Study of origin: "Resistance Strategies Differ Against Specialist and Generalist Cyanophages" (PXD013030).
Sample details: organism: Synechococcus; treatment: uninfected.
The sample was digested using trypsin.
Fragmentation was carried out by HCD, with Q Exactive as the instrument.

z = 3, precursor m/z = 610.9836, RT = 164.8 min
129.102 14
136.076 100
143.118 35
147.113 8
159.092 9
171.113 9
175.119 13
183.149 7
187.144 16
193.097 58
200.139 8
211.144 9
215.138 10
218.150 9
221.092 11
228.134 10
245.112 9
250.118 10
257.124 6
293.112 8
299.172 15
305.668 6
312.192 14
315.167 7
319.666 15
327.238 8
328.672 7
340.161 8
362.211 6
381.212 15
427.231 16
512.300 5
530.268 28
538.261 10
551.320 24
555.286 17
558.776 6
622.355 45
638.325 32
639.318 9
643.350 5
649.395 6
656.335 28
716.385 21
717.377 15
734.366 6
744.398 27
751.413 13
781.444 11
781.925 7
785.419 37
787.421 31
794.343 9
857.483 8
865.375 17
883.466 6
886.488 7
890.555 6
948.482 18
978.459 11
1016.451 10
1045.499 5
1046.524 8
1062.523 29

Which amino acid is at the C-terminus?
That is lysine (K).

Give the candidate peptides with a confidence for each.
[+57.0215]-IQQQTINYYAGLYAK (fairly confident, 85%); anything else (doubtful, 15%)

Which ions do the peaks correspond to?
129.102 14 y1-H2O
136.076 100 Imm-Y
143.118 35 a1
147.113 8 y1
159.092 9 ?
171.113 9 b1
175.119 13 ?
183.149 7 ?
187.144 16 internal TI-CO
193.097 58 ?
200.139 8 y2-H2O
211.144 9 ?
215.138 10 internal TI
218.150 9 y2
221.092 11 ?
228.134 10 internal IN
245.112 9 ?
250.118 10 ?
257.124 6 internal QQ
293.112 8 ?
299.172 15 b2
305.668 6 ?
312.192 14 ?
315.167 7 ?
319.666 15 ?
327.238 8 ?
328.672 7 ?
340.161 8 ?
362.211 6 ?
381.212 15 y3
427.231 16 b3
512.300 5 ?
530.268 28 ?
538.261 10 b4-NH3
551.320 24 y5
555.286 17 b4
558.776 6 ?
622.355 45 y6
638.325 32 b5-H2O
639.318 9 b5-NH3
643.350 5 ?
649.395 6 ?
656.335 28 b5
716.385 21 ?
717.377 15 ?
734.366 6 ?
744.398 27 ?
751.413 13 b6-H2O
781.444 11 ?
781.925 7 ?
785.419 37 y7
787.421 31 ?
794.343 9 ?
857.483 8 ?
865.375 17 ?
883.466 6 b7
886.488 7 ?
890.555 6 ?
948.482 18 y8
978.459 11 ?
1016.451 10 ?
1045.499 5 y9-NH3
1046.524 8 b8
1062.523 29 y9

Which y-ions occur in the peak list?
y1, y2, y3, y5, y6, y7, y8 and y9.

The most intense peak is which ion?
m/z 136.076, ion Imm-Y, the immonium ion of tyrosine.

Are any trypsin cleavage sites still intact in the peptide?
Missed sites: 0.

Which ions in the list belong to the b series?
b1, b2, b3, b4, b5, b7 and b8.